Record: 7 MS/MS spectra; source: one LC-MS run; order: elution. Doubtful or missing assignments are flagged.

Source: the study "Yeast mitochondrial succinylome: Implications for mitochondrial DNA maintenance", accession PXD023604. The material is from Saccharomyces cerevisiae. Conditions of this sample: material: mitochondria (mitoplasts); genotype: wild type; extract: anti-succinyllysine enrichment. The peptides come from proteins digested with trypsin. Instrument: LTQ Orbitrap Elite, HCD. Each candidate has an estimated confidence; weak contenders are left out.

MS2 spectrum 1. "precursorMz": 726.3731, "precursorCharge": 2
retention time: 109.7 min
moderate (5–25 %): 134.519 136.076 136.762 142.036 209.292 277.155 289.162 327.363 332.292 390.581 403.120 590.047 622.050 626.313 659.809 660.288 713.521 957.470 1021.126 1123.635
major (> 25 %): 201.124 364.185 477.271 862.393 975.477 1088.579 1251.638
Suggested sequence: SLYILSK[Succinyl]EEGGR
Match probability: 0.40
Other candidates: something unlisted, probability 0.60
Peak labels: 136.076 [immonium Y]; 201.124 [b2]; 277.155 [internal LY]; 289.162 [y3]; 364.185 [b3]; 477.271 [b4]; 626.313 [y10²⁺]; 862.393 [y7]; 957.470 [y8-H2O]; 975.477 [y8]; 1251.638 [y10]

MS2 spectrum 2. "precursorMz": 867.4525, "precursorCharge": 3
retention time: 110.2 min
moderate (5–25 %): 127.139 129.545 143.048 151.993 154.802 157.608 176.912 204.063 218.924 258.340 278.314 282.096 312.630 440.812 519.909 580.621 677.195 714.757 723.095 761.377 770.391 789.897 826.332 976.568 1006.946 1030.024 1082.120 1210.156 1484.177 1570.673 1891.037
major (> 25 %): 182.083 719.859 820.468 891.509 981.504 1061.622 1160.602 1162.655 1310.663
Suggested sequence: EM[Oxidation]LNHNLITK[Succinyl]QTGIAGKPVSAVY
Match probability: 0.40
Other candidates: something unlisted, probability 0.60
Peak labels: 182.083 [y1]; 312.630 [b5-NH3²⁺]; 719.859 [b11²⁺]; 761.377 [b12-H2O²⁺]; 770.391 [b12²⁺]; 789.897 [b13-H2O²⁺]; 820.468 [y8]; 891.509 [y9]; 981.504 [b8]; 1061.622 [y11]; 1160.602 [b21²⁺]; 1162.655 [y12]; 1210.156 [b22²⁺]; 1310.663 [b10]

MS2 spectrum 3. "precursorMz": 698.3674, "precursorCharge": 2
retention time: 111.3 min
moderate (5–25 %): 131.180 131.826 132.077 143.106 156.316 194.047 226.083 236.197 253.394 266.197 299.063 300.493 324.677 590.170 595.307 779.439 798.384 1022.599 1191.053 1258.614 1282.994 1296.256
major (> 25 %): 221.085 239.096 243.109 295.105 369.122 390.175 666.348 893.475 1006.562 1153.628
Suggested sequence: NQFINLAGYK[Succinyl]K
Match probability: 0.70
Other candidates: NQFINLAGYKK[Succinyl], probability 0.20
Localization is not certain.
Peak labels (top candidate): 226.083 [b2-NH3]; 243.109 [b2]; 390.175 [b3]; 595.307 [y4]; 666.348 [y5]; 779.439 [y6]; 893.475 [y7]; 1006.562 [y8]; 1153.628 [y9]

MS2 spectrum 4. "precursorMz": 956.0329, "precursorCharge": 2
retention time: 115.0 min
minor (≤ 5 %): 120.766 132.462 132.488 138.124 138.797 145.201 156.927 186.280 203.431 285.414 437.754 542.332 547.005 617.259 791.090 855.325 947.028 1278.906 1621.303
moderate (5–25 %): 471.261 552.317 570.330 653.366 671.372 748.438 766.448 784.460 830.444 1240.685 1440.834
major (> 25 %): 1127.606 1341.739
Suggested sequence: AALGGTVTIPTVEGQK[Succinyl]IR
Match probability: 0.40
Other candidates: something unlisted, probability 0.60
Peak labels: 471.261 [b6]; 542.332 [a7]; 552.317 [b7-H2O]; 570.330 [b7]; 653.366 [b8-H2O]; 671.372 [b8]; 766.448 [b9-H2O]; 784.460 [b9]; 830.444 [y6]; 947.028 [precursor-H2O²⁺]; 1127.606 [y9]; 1240.685 [y10]; 1341.739 [y11]; 1440.834 [y12]

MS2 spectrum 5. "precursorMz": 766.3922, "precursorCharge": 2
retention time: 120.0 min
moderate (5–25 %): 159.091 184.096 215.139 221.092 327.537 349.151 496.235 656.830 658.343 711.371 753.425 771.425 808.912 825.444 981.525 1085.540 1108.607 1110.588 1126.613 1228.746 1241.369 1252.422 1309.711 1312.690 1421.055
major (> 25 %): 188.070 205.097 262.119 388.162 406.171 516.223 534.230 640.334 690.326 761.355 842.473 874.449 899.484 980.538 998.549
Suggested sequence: LTNTK[Succinyl]LAGVQGSGW
Match probability: 0.90
PTMs: succinylation on K5
Backbone bonds with an ion: 10 of 13
Residues the ladder does not order: L1-T2, N3-K5
Peak labels: 159.091 [immonium W]; 205.097 [y1]; 215.139 [b2]; 262.119 [y2]; 349.151 [y3]; 388.162 [y4-H2O]; 406.171 [y4]; 516.223 [y5-H2O]; 534.230 [y5]; 640.334 [b5-H2O]; 658.343 [b5]; 690.326 [y7]; 761.355 [y8]; 771.425 [b6]; 825.444 [b7-NH3]; 874.449 [y9]; 899.484 [b8]; 980.538 [b9-H2O]; 981.525 [b9-NH3]; 998.549 [b9]; 1108.607 [b10-H2O]; 1126.613 [b10]

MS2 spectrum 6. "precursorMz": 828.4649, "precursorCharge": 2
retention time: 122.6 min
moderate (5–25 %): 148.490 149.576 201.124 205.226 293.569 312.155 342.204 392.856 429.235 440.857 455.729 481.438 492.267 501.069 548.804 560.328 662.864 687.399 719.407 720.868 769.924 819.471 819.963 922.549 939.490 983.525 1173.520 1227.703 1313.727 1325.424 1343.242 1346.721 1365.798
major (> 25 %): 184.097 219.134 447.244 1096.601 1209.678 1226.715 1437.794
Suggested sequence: SIRPLDTEAIIK[Succinyl]TV
Match probability: 0.40
Other candidates: something unlisted, probability 0.60
Peak labels: 201.124 [b2]; 219.134 [y2]; 342.204 [internal IK[Succinyl]]; 429.235 [y3-H2O]; 447.244 [y3]; 492.267 [b9²⁺]; 548.804 [b10²⁺]; 560.328 [y4]; 719.407 [b12²⁺]; 769.924 [b13²⁺]; 819.471 [precursor-H2O²⁺]; 819.963 [precursor-NH3²⁺]; 983.525 [b9]; 1096.601 [b10]; 1209.678 [b11]; 1437.794 [b12]

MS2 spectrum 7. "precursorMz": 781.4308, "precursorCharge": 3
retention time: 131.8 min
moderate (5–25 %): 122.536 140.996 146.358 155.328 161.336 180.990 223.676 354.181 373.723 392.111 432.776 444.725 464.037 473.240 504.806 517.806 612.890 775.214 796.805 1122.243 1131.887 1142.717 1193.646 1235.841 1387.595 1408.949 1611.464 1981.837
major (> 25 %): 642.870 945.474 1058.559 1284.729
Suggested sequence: SK[Succinyl]YIPQAGIPPGVINIVSGFGK
Match probability: 0.40
Other candidates: something unlisted, probability 0.60
Peak labels: 354.181 [internal PQAG]; 444.725 [b7²⁺]; 473.240 [b8²⁺]; 642.870 [y13²⁺]; 945.474 [b8]; 1058.559 [b9]; 1284.729 [y13]